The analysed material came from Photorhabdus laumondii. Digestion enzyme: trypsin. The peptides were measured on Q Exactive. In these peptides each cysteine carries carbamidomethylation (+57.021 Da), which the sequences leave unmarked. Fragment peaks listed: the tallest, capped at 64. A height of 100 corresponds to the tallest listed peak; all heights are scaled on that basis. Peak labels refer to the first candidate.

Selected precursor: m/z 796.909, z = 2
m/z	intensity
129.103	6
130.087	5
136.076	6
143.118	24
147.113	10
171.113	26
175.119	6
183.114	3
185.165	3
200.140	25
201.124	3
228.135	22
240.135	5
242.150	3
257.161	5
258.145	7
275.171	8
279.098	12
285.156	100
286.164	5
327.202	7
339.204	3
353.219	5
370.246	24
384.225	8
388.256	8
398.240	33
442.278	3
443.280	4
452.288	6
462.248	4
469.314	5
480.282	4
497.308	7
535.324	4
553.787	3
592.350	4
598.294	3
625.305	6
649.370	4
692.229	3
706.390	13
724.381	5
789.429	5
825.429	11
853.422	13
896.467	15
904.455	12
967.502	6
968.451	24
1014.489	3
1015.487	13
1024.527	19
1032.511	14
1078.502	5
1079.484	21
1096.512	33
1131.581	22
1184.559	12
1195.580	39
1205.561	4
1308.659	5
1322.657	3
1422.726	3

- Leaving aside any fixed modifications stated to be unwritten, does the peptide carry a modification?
  Yes. What should be reported: oxidation on M8.

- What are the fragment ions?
  y1 at 147.11; y2 at 275.17; y3 at 388.26; y4 at 535.32; y5 at 592.35; y6 at 649.37; y7 at 706.39; y8 at 853.42; y9 at 968.45; y10 at 1096.51; y11 at 1195.58; y11++ at 598.29; y12 at 1308.66; b2 at 171.11; b3 at 285.16; b4 at 398.24; b5 at 497.31; b12 at 1205.56; y1-H2O at 129.10; y1-NH3 at 130.09; y2-NH3 at 258.15; y3-H2O at 370.25; y8-CH4SO at 789.43; y9-CH4SO at 904.46; y10-CH4SO at 1032.51; y10-H2O at 1078.50; y10-NH3 at 1079.48; y11-CH4SO at 1131.58; b5-NH3 at 480.28; a2 at 143.12; a3 at 257.16; a5 at 469.31; int. IN-CO at 200.14; int. IN at 228.14; int. LQ at 242.15; int. NIV at 327.20; b3 isotope at 286.16

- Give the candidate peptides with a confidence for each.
    GINIVQDM[Oxidation]GGGFLQK 99%

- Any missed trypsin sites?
  Missed sites: 0.

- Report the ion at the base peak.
  What appears at m/z 285.156 is b3, namely the first 3 residues (GIN), charge 1+.

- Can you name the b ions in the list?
  b2, b3, b4, b5 and b12.

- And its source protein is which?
  PTS mannose transporter subunit IID (manZ, A0A6L9JXA6), residues 180 to 194.